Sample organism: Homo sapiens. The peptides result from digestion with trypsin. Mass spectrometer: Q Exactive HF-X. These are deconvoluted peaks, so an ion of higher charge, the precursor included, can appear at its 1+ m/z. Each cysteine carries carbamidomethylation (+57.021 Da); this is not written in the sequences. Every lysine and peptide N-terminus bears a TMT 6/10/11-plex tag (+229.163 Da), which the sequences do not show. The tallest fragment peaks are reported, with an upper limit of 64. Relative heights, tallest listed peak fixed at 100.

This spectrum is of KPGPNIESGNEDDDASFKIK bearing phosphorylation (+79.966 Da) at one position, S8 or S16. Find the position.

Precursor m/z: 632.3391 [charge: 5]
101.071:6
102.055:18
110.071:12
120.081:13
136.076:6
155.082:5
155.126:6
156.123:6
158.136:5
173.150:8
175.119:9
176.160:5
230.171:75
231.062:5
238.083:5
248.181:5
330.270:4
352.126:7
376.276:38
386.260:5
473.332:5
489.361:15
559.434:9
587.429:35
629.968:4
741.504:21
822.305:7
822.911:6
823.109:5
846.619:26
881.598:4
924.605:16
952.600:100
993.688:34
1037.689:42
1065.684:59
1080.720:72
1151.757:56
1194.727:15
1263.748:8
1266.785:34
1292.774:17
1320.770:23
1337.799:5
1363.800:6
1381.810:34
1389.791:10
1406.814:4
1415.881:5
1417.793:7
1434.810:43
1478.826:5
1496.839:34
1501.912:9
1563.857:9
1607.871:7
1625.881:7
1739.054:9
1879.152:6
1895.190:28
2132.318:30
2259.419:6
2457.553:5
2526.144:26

ion(s): y(5) at 1080.720, y(6) at 1151.757 and y(7) at 1266.785 | fits: S8 | does not fit: S16. Result: site S8, KPGPNIES[+79.9663]GNEDDDASFKIK.

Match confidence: confident, 99%
Marked peaks: 102.055: immonium E; 120.081: immonium F; 155.082: int. PG; 230.171: whole tag; 231.062: int. DD; 376.276: y(1); 489.361: y(2); 559.434: a(1); 587.429: b(1); 741.504: b(3); 822.911: b(11)-NH3^2+; 846.619: y(3); 924.605: a(5); 952.600: b(5); 993.688: y(4); 1037.689: a(6); 1065.684: b(6); 1080.720: y(5); 1151.757: y(6); 1194.727: b(7); 1263.748: b(8)-H3PO4; 1266.785: y(7); 1320.770: b(9)-H3PO4; 1363.800: y(8)-H2O; 1381.810: y(8); 1434.810: b(10)-H3PO4; 1478.826: y(9)-H2O; 1496.839: y(9); 1563.857: b(11)-H3PO4; 1607.871: y(10)-H2O; 1625.881: y(10)